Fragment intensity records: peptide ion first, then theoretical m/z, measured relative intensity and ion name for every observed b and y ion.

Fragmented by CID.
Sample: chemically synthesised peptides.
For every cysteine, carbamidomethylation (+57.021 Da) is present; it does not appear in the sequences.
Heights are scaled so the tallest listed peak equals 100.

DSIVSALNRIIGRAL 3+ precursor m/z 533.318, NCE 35
> 180.124,1 [y3^2]
> 203.066,3 [b2]
> 203.139,3 [y2]
> 208.634,1 [y4^2]
> 265.176,1 [y5^2]
> 316.150,16 [b3]
> 321.719,1 [y6^2]
> 359.240,2 [y3]
> 399.769,4 [y7^2]
> 415.219,23 [b4]
> 416.262,26 [y4]
> 456.791,11 [y8^2]
> 478.762,20 [b9^2]
> 502.251,26 [b5]
> 513.333,37 [y9^2]
> 529.346,7 [y5]
> 535.304,1 [b10^2]
> 548.851,29 [y10^2]
> 573.288,4 [b6]
> 592.367,100 [y11^2]
> 620.356,2 [b12^2]
> 641.901,76 [y12^2]
> 642.430,70 [y6]
> 686.372,6 [b7]
> 698.407,27 [b13^2]
> 698.443,27 [y13^2]
> 733.926,18 [b14^2]
> 798.531,1 [y7]
> 800.415,1 [b8]
> 912.574,1 [y8]
> 956.516,2 [b9]
> 1025.658,1 [y9]
> 1069.600,1 [b10]
> 1096.695,1 [y10]

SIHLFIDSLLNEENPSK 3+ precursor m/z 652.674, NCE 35
> 201.123,3 [b2]
> 223.124,1 [y4^2]
> 226.137,3 [b4^2]
> 234.145,3 [y2]
> 331.198,29 [y3]
> 338.182,3 [b3]
> 352.167,2 [y6^2]
> 356.213,1 [b6^2]
> 409.188,15 [y7^2]
> 445.241,32 [y4]
> 451.266,3 [b4]
> 457.243,15 [b8^2]
> 465.730,28 [y8^2]
> 513.785,61 [b9^2]
> 522.272,14 [y9^2]
> 565.788,9 [y10^2]
> 570.327,87 [b10^2]
> 574.283,43 [y5]
> 598.335,5 [b5]
> 623.302,13 [y11^2]
> 627.348,36 [b11^2]
> 691.869,51 [b12^2]
> 703.326,30 [y6]
> 711.419,8 [b6]
> 753.378,1 [y13^2]
> 756.391,39 [b13^2]
> 809.920,2 [y14^2]
> 813.412,62 [b14^2]
> 817.369,100 [y7]
> 826.446,6 [b7]
> 861.938,7 [b15^2]
> 878.449,28 [y15^2]
> 905.455,20 [b16^2]
> 913.478,34 [b8]
> 930.453,32 [y8]
> 1026.562,35 [b9]
> 1043.537,4 [y9]
> 1130.569,1 [y10]
> 1139.646,12 [b10]
> 1253.689,1 [b11]
> 1511.774,1 [b13]

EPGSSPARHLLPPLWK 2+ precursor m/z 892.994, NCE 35
> 284.124,1 [b3]
> 333.192,2 [y2]
> 371.156,1 [b4]
> 446.276,2 [y3]
> 458.188,4 [b5]
> 460.223,1 [b9^2]
> 502.308,1 [y8^2]
> 543.329,5 [y4]
> 555.241,1 [b6]
> 573.307,2 [b11^2]
> 580.359,2 [y9^2]
> 621.833,4 [b12^2]
> 626.278,2 [b7]
> 640.382,74 [y5]
> 664.404,3 [y11^2]
> 670.359,4 [b13^2]
> 707.919,3 [y12^2]
> 726.902,9 [b14^2]
> 751.436,3 [y13^2]
> 753.466,9 [y6]
> 779.946,9 [y14^2]
> 782.379,3 [b8]
> 819.941,15 [b15^2]
> 828.473,100 [y15^2]
> 866.550,6 [y7]
> 919.438,4 [b9]
> 1003.609,3 [y8]
> 1032.522,5 [b10]
> 1145.606,73 [b11]
> 1159.710,2 [y9]
> 1230.747,1 [y10]
> 1242.659,3 [b12]
> 1327.800,6 [y11]
> 1339.712,1 [b13]
> 1414.832,1 [y12]
> 1452.796,3 [b14]
> 1501.864,1 [y13]
> 1638.875,1 [b15]
> 1655.938,1 [y15]

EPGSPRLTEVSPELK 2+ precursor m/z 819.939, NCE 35
> 260.197,4 [y2]
> 284.124,1 [b3]
> 369.201,1 [b7^2]
> 371.156,1 [b4]
> 389.239,1 [y3]
> 401.221,1 [y7^2]
> 468.209,2 [b5]
> 484.246,1 [b9^2]
> 486.292,10 [y4]
> 508.287,1 [y9^2]
> 533.780,1 [b10^2]
> 573.324,7 [y5]
> 577.296,2 [b11^2]
> 586.338,1 [y10^2]
> 624.310,1 [b6]
> 625.822,2 [b12^2]
> 634.864,3 [y11^2]
> 672.393,7 [y6]
> 678.380,3 [y12^2]
> 690.344,4 [b13^2]
> 706.891,9 [y13^2]
> 737.394,2 [b7]
> 746.886,6 [b14^2]
> 755.417,100 [y14^2]
> 801.435,24 [y7]
> 838.442,2 [b8]
> 902.483,2 [y8]
> 967.484,4 [b9]
> 1015.567,2 [y9]
> 1066.553,6 [b10]
> 1153.585,9 [b11]
> 1171.668,1 [y10]
> 1250.638,3 [b12]
> 1268.721,2 [y11]
> 1355.753,1 [y12]
> 1379.680,9 [b13]
> 1412.774,1 [y13]
> 1492.764,4 [b14]
> 1509.827,1 [y14]

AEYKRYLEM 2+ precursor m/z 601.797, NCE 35
> 201.087,5 [b2]
> 279.101,2 [y2]
> 324.677,1 [b5^2]
> 356.178,1 [y5^2]
> 364.150,2 [b3]
> 392.185,1 [y3]
> 406.208,1 [b6^2]
> 420.226,1 [y6^2]
> 462.751,5 [b7^2]
> 492.245,1 [b4]
> 501.758,100 [y7^2]
> 527.272,22 [b8^2]
> 555.248,6 [y4]
> 566.279,5 [y8^2]
> 648.346,5 [b5]
> 711.349,15 [y5]
> 811.410,4 [b6]
> 839.444,10 [y6]
> 924.494,17 [b7]
> 1002.508,11 [y7]
> 1053.536,4 [b8]
> 1131.550,1 [y8]